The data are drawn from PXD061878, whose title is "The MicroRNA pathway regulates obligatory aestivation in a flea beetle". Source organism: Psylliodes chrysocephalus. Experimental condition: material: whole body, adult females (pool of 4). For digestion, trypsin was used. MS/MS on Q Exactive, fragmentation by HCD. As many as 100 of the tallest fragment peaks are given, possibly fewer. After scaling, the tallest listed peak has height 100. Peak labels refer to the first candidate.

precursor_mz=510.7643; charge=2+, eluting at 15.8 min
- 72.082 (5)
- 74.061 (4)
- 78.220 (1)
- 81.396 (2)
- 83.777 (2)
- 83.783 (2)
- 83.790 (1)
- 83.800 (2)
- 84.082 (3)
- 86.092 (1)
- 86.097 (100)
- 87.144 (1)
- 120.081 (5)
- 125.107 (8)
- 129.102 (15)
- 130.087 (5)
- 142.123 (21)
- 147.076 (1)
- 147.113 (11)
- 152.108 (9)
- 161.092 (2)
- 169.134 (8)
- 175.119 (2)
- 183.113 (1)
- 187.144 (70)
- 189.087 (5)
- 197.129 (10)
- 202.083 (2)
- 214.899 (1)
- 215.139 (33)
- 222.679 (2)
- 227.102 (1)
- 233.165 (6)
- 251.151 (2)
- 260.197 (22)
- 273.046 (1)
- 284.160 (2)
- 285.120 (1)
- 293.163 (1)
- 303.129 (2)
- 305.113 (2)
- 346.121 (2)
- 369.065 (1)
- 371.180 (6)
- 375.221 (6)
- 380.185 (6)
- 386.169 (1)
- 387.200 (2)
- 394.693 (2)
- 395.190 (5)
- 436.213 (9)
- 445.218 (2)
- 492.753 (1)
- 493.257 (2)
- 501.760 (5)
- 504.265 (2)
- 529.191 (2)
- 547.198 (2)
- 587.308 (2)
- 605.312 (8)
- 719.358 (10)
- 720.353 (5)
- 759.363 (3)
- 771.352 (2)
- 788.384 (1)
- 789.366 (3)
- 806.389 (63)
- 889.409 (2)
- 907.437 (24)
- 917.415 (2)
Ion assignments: y1+ +K = 147.113 | y2+ +L = 260.197 | y3+ +D = 375.221 | y4+ +E = 504.265 | y5+ +T = 605.312 | y6+ +N = 719.358 | y7+ +S = 806.389 | y8+ +T = 907.437 | b2+ +LT = 215.139 | y1-H2O+ = 129.102 | y1-NH3+ = 130.087 | y5-H2O+ = 587.308 | y7-H2O+ = 788.384 | y7-NH3+ = 789.366 | y7-H2O++ = 394.693 | y8-H2O++ = 445.218 | b2-H2O+ = 197.129 | b3-H2O+ = 284.160 | a2+ = 187.144 | prec-H2O++ = 501.760 | int(TS-CO) = 161.092 | int(TS) = 189.087 | int(SN) = 202.083 | int(TSN-H2O) = 285.120 | int(TSN) = 303.129 | int(TED) = 346.121 | immonium T = 74.061 | immonium K-NH3 = 84.082 | immonium L/I = 86.097
Candidates, best first: {"LTSNTEDLK": "99%"}
Modifications: none
Backbone bonds with an ion: 8 of 8
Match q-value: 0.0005
Source protein: Serpin domain-containing protein (PSYICH_LOCUS8965, A0A9P0GFL0)
Position in protein: 100-108
Precursor neutral mass: 1019.514 Da
Order not fixed by the main ion series: none